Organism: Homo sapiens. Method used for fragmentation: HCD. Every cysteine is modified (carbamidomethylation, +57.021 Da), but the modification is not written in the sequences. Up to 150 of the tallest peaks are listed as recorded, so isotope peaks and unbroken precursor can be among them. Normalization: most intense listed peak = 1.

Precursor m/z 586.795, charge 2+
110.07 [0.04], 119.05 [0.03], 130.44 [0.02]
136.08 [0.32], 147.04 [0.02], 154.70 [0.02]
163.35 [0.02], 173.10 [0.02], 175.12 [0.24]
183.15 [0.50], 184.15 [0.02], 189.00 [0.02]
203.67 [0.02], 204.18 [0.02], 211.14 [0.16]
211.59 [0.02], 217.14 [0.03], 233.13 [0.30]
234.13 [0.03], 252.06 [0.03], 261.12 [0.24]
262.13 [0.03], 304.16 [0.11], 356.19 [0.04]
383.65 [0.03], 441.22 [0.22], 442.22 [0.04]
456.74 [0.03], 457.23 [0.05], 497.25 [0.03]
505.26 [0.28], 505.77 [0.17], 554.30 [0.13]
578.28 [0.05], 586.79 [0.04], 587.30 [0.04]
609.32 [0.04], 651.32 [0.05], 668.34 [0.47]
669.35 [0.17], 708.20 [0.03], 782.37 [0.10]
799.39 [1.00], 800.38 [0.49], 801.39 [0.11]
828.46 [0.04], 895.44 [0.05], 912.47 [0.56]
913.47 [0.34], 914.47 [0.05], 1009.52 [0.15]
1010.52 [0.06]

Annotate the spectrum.
y6 at 799.39 | y7 at 912.47 | internal PI-28 at 183.15 | y6 13C at 800.38 | y5 at 668.34 | y7 13C at 913.47 | imm(Y) at 136.08 | a2 at 233.13 | y8^2 at 505.26 | y1 at 175.12 | b2 at 261.12 | y3 at 441.22 | y8^2 13C at 505.77 | y5 13C at 669.35 | internal PI at 211.14 | y8 at 1009.52 | y4 at 554.30 | y2 at 304.16 | y6 13C2 at 801.39 | y8 13C at 1010.52 | y7-17 at 895.44 | y5-17 at 651.32 | y7 13C2 at 914.47 | parent-17^2 at 578.28 | parent^2 13C at 587.30 | parent^2 at 586.79 | b3-18 at 356.19 | y3 13C at 442.22 | imm(H) at 110.07 | y7^2 at 456.74 | b2 13C at 262.13 | a2 13C at 234.13 | internal PI-28 13C at 184.15

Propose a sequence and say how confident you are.
- YPIMNLHER, very high